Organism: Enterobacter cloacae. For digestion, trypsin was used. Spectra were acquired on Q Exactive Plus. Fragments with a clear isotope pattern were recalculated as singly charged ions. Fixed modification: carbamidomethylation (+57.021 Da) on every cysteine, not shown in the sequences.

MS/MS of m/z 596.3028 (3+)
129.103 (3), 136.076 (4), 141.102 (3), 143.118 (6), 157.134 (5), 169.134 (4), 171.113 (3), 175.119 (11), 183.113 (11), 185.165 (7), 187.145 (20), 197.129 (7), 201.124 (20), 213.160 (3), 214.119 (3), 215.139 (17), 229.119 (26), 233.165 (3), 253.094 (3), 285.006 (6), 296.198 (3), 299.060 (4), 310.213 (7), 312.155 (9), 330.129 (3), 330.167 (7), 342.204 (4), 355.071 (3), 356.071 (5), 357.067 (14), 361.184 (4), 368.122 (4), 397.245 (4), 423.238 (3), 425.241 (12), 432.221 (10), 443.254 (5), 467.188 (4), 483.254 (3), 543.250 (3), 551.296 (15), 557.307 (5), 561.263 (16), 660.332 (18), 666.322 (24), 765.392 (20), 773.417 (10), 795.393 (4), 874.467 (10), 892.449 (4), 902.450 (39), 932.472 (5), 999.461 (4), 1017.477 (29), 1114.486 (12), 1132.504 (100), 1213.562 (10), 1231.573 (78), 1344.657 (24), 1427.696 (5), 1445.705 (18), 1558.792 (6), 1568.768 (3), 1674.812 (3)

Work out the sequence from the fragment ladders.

Neutral mass 1785.887 Da (precursor m/z 596.3028, 3+).

y ions in order from the C-terminus, measured from water plus a proton (19.018):
y1 175.119: +156.101 = R
y3 423.238: +248.119 = a gap consistent with F + T
y4 551.296: +128.058 = Q
y5 666.322: +115.026 = D
y6 765.392: +99.070 = V
y7 902.450: +137.058 = H
y8 1017.477: +115.027 = D
y9 1132.504: +115.027 = a mass that would fit D
y10 1231.573: +99.069 = V
y11 1344.657: +113.084 = L/I
y12 1445.705: +101.048 = T
y13 1558.792: +113.087 = L/I
From: last y ion; to: whole peptide (MH+); difference: 228.10 = a gap consistent with D + L/I, or E + V, or M + P, or N + N

b ladder (N-terminus first), start = proton (1.007):
b2 229.119: +228.112 = a gap consistent with D + L/I, or E + V, or M + P
b3 342.204: +113.085 = L/I
b4 443.254: +101.050 = T

Result: [228.112 Da]LTLV[115.027 Da]DHVDQ[248.119 Da]R, incomplete where a mass is shown. L = Leu or Ile.

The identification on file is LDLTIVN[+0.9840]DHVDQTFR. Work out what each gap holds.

LD accounts for the 228.112 gap (calc. 228.111).
N[+0.9840] accounts for the 115.027 gap (calc. 115.027).
TF accounts for the 248.119 gap (calc. 248.116).
Peptide mass: 1785.890 Da (calculated).

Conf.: 99%
Peak annotations:
m/z 175.119: y1
m/z 423.238: y3
m/z 551.296: y4
m/z 666.322: y5
m/z 765.392: y6
m/z 902.450: y7
m/z 1017.477: y8
m/z 1132.504: y9
m/z 1231.573: y10
m/z 1344.657: y11
m/z 1445.705: y12
m/z 1558.792: y13
m/z 229.119: b2
m/z 342.204: b3
m/z 443.254: b4
m/z 999.461: y8-H2O
m/z 1114.486: y9-H2O
m/z 1213.562: y10-H2O
m/z 1427.696: y12-H2O
m/z 425.241: b4-H2O
m/z 201.124: a2
m/z 185.165: IV-CO internal
m/z 187.145: LT-CO internal
m/z 197.129: LT-H2O internal
m/z 213.160: IV internal
m/z 215.139: LT internal
m/z 253.094: DH internal
m/z 312.155: DLT-H2O internal
m/z 330.129: VN[+0.9840]D internal
m/z 330.167: DLT internal
m/z 368.122: N[+0.9840]DH internal
m/z 467.188: VN[+0.9840]DH internal